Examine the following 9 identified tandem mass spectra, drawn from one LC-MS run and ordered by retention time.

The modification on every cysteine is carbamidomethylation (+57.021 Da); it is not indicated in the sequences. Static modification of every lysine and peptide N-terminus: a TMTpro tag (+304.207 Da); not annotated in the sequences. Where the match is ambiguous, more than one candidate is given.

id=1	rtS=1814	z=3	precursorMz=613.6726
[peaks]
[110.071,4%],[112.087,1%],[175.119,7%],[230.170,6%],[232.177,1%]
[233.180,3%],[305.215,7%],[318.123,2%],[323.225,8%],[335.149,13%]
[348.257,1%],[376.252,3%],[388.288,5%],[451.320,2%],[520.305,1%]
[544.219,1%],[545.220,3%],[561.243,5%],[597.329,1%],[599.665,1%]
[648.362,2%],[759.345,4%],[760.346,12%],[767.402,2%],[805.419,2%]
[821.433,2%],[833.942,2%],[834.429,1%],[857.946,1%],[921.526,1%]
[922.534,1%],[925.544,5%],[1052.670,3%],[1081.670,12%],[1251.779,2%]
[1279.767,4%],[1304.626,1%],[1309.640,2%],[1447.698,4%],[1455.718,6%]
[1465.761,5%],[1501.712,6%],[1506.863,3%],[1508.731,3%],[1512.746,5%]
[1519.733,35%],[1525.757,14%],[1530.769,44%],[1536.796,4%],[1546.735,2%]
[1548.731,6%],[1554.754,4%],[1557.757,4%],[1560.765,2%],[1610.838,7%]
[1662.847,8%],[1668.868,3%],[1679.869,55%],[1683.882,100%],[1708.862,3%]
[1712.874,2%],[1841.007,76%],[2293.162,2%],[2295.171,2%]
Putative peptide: AGSQKPTPECR
Est. probability: 90%
Bonds covered: 7 of 10
Matched peaks: 175.119 -> y1, 335.149 -> y2, 561.243 -> y4, 759.345 -> y6, 376.252 -> b1, 520.305 -> b3, 648.362 -> b4, 318.123 -> y2-NH3, 544.219 -> y4-NH3, 348.257 -> a1, 112.087 -> R-NH3 immonium, 305.215 -> cleaved tag

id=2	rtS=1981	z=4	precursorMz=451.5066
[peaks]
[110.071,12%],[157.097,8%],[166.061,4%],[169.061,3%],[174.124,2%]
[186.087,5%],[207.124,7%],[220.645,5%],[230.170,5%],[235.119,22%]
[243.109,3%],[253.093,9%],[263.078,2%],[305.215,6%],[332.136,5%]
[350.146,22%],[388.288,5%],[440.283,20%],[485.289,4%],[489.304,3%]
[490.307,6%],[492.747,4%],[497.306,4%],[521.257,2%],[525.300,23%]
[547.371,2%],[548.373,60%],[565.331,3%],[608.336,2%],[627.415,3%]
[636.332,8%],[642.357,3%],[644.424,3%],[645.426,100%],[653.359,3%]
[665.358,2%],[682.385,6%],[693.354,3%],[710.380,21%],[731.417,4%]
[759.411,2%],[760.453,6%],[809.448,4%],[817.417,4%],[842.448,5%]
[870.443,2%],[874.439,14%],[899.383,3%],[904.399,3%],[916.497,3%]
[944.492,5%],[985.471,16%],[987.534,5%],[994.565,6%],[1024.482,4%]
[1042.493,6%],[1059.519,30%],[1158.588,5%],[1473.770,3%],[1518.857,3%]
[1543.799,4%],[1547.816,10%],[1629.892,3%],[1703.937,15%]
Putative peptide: VGQGYPHDPPK
Est. probability: 90%
Bonds covered: 4 of 10
Matched peaks: 548.373 -> y2, 645.426 -> y3, 760.453 -> y4, 994.565 -> y6, 809.448 -> b5, 1158.588 -> b8, 627.415 -> y3-H2O, 243.109 -> int. GQG, 350.146 -> int. PHD, 110.071 -> H immonium, 305.215 -> cleaved tag

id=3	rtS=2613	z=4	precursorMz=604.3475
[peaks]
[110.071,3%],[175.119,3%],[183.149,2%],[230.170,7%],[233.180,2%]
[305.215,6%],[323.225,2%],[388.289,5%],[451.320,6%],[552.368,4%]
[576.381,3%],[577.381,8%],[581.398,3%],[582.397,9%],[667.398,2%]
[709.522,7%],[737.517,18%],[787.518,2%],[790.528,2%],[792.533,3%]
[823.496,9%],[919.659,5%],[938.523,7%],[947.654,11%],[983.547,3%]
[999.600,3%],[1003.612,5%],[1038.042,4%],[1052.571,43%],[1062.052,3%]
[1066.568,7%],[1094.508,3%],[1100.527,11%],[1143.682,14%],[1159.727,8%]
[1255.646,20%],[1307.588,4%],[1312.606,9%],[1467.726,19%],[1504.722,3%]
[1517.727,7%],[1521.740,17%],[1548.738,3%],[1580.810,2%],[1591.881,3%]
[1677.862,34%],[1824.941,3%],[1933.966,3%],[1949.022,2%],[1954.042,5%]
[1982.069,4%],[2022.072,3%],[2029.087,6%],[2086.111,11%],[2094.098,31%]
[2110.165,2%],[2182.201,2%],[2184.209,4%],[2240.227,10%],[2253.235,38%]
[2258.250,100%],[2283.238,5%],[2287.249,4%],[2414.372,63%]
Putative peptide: KPLPDTSEDRDTK
Est. probability: 99%
Bonds covered: 9 of 12
Matched peaks: 451.320 -> y1, 552.368 -> y2, 667.398 -> y3, 823.496 -> y4, 938.523 -> y5, 1255.646 -> y8, 1467.726 -> y10, 1580.810 -> y11, 1677.862 -> y12, 737.517 -> b1, 947.654 -> b3, 1159.727 -> b5, 1591.881 -> b9, 709.522 -> a1, 919.659 -> a3, 2414.372 -> parent, 305.215 -> cleaved tag

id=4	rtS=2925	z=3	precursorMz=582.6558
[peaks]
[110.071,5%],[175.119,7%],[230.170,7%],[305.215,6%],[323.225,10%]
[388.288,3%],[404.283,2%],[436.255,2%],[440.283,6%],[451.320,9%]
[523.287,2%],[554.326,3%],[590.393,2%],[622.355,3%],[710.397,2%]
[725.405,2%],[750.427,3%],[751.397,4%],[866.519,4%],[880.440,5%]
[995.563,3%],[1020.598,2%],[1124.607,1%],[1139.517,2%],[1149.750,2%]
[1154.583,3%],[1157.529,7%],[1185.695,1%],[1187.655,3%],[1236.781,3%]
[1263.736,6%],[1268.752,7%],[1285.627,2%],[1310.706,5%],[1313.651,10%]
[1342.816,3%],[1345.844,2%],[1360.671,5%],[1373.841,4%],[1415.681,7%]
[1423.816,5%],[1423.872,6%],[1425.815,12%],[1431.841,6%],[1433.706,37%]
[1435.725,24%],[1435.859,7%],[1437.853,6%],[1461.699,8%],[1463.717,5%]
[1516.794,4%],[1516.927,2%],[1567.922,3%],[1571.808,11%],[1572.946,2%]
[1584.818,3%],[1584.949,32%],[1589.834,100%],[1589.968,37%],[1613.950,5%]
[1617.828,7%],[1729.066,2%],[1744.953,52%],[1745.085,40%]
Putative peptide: MSVEEVCRK
Est. probability: 90%
Bonds covered: 6 of 8
Matched peaks: 451.320 -> y1, 866.519 -> y4, 995.563 -> y5, 1124.607 -> y6, 1310.706 -> y8, 436.255 -> b1, 523.287 -> b2, 622.355 -> b3, 751.397 -> b4, 880.440 -> b5, 590.393 -> y2-NH3, 750.427 -> y3-NH3, 305.215 -> cleaved tag

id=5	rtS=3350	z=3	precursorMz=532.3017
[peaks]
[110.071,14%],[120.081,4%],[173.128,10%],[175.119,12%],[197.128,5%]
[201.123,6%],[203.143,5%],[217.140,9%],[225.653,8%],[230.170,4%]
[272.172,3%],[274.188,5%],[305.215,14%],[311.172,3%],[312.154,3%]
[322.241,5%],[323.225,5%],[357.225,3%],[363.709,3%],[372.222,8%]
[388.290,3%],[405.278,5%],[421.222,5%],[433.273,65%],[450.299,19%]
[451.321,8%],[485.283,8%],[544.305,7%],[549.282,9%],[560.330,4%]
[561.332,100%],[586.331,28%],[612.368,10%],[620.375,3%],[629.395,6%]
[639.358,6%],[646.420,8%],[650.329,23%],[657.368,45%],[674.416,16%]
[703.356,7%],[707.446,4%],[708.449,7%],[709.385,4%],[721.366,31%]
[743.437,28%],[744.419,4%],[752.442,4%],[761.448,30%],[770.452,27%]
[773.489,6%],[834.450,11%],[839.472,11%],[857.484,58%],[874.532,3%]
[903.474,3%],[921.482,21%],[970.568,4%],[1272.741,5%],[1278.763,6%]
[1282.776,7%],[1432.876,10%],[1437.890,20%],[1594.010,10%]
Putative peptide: QQISLATQM[+15.9949]VR
Est. probability: 99%
Bonds covered: 10 of 10
Matched peaks: 175.119 -> y1, 274.188 -> y2, 421.222 -> y3, 549.282 -> y4, 650.329 -> y5, 721.366 -> y6, 834.450 -> y7, 921.482 -> y8, 433.273 -> b1, 561.332 -> b2, 674.416 -> b3, 761.448 -> b4, 874.532 -> b5, 357.225 -> y3-CH4SO, 485.283 -> y4-CH4SO, 586.331 -> y5-CH4SO, 657.368 -> y6-CH4SO, 703.356 -> y6-H2O, 770.452 -> y7-CH4SO, 857.484 -> y8-CH4SO, 903.474 -> y8-H2O, 970.568 -> y9-CH4SO, 544.305 -> b2-NH3, 743.437 -> b4-H2O, 744.419 -> b4-NH3, 405.278 -> a1, 646.420 -> a3, 173.128 -> int. IS-CO, 201.123 -> int. IS, 305.215 -> cleaved tag

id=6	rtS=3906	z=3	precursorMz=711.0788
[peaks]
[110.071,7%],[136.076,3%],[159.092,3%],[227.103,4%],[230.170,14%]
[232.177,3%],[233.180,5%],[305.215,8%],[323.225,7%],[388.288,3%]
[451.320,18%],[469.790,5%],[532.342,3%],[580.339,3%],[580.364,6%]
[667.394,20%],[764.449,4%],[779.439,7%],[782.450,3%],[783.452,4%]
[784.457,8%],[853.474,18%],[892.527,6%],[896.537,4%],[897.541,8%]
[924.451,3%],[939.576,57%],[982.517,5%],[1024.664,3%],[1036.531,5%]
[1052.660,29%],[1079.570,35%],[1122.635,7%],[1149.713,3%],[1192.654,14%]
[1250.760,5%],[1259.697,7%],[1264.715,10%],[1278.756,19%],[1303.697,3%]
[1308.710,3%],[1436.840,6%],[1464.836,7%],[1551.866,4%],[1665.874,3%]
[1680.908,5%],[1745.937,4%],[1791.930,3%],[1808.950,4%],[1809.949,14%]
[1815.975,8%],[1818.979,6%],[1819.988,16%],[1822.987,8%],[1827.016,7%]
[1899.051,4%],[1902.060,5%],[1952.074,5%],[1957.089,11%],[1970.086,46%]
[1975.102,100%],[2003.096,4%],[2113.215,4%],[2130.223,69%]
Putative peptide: SKDLPEWSEK
Est. probability: 99%
Bonds covered: 7 of 9
Matched peaks: 451.320 -> y1, 580.364 -> y2, 667.394 -> y3, 853.474 -> y4, 982.517 -> y5, 1079.570 -> y6, 1192.654 -> y7, 939.576 -> b3, 1052.660 -> b4, 1149.713 -> b5, 1278.756 -> b6, 1464.836 -> b7, 1551.866 -> b8, 1680.908 -> b9, 1024.664 -> a4, 1250.760 -> a6, 1436.840 -> a7, 159.092 -> W immonium, 305.215 -> cleaved tag

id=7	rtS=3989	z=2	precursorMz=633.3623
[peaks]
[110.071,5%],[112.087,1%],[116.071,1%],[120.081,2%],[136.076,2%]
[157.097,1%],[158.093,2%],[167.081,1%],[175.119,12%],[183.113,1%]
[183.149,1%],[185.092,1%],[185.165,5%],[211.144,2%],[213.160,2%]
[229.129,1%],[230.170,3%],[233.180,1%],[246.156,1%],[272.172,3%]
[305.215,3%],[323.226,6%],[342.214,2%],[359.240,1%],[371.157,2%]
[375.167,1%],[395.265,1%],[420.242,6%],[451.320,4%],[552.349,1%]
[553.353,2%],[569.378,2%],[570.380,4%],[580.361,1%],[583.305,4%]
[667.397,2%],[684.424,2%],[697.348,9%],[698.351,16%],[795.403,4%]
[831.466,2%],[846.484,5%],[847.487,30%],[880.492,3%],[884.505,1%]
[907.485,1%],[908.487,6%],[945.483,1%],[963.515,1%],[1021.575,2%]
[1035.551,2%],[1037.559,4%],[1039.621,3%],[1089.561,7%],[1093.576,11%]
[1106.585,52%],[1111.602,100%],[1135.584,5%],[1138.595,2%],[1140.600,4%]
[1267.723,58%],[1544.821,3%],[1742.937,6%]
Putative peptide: DYNPLLAR
Est. probability: 90%
Bonds covered: 6 of 7
Matched peaks: 175.119 -> y1, 246.156 -> y2, 359.240 -> y3, 569.378 -> y5, 342.214 -> y6²⁺, 846.484 -> y7, 420.242 -> b1, 583.305 -> b2, 697.348 -> b3, 907.485 -> b5, 158.093 -> y1-NH3, 229.129 -> y2-NH3, 552.349 -> y5-NH3, 112.087 -> R-NH3 immonium, 136.076 -> Y immonium, 305.215 -> cleaved tag

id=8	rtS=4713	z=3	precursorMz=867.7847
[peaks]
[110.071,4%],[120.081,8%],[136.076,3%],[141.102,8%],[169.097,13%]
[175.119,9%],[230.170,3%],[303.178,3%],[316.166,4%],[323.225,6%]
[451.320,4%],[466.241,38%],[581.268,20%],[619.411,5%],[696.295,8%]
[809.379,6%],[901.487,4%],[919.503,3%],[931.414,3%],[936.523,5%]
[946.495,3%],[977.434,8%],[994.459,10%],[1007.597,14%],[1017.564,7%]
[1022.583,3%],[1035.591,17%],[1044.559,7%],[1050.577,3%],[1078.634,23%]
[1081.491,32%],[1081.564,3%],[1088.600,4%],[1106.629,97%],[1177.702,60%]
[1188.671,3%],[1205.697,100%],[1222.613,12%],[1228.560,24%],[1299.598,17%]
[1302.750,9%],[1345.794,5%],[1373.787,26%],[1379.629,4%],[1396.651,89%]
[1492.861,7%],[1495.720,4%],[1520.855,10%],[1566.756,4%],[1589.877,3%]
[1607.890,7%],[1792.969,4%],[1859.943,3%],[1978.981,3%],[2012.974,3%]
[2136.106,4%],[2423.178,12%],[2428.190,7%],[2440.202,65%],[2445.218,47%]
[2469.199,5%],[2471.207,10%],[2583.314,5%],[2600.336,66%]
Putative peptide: QRPYSVAVPAFSQGLDDYGAR
Est. probability: 99%
Bonds covered: 15 of 20
Matched peaks: 175.119 -> y1, 303.178 -> y3, 466.241 -> y4, 581.268 -> y5, 696.295 -> y6, 809.379 -> y7, 994.459 -> y9, 1081.491 -> y10, 1228.560 -> y11, 1299.598 -> y12, 1396.651 -> y13, 1495.720 -> y14, 1566.756 -> y15, 2012.974 -> y19, 936.523 -> b5, 1035.591 -> b6, 1106.629 -> b7, 1205.697 -> b8, 1302.750 -> b9, 1373.787 -> b10, 1520.855 -> b11, 1607.890 -> b12, 1792.969 -> b14, 2136.106 -> b17, 977.434 -> y9-NH3, 1379.629 -> y13-NH3, 919.503 -> b5-NH3, 1188.671 -> b8-NH3, 1589.877 -> b12-H2O, 1007.597 -> a6, 1078.634 -> a7, 1177.702 -> a8, 1345.794 -> a10, 1492.861 -> a11, 141.102 -> int. PA-CO, 169.097 -> int. PA, 316.166 -> int. PAF, 120.081 -> F immonium, 136.076 -> Y immonium

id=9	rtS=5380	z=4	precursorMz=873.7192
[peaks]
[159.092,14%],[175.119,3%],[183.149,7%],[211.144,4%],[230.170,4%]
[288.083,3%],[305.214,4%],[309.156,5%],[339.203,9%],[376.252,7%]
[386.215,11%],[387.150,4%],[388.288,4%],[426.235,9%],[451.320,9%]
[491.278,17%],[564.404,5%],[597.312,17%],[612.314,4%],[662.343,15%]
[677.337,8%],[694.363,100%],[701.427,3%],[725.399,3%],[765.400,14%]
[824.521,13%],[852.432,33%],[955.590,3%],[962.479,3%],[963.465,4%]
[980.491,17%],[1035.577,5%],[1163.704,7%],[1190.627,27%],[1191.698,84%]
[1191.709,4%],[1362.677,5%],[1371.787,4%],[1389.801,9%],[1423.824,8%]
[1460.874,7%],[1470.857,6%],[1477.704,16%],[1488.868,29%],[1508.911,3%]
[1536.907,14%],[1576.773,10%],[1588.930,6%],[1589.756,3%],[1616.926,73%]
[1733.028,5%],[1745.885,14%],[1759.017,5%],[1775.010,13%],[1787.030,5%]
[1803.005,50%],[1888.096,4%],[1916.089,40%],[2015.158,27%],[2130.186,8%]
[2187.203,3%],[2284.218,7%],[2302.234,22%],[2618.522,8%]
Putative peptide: ALVVTIQEAHGLPVM[+15.9949]DGQTQGSDPYIK
Est. probability: 90%
Bonds covered: 7 of 26
Matched peaks: 451.320 -> y1, 564.404 -> y2, 824.521 -> y4, 376.252 -> b1, 1423.824 -> b11, 1536.907 -> b12, 1733.028 -> b14, 1616.926 -> b13-NH3, 1508.911 -> a12, 305.214 -> cleaved tag

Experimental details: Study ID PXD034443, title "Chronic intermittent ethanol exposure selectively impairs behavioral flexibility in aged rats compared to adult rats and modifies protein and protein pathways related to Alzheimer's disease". Sample source (organism): Rattus norvegicus. The sample: material: hippocampus; time: young adult (8 weeks old at start); tmt mix: ethanol gavage and water gavage rats; fraction: 4. The digest was prepared with trypsin. The spectra were recorded on Q Exactive HF.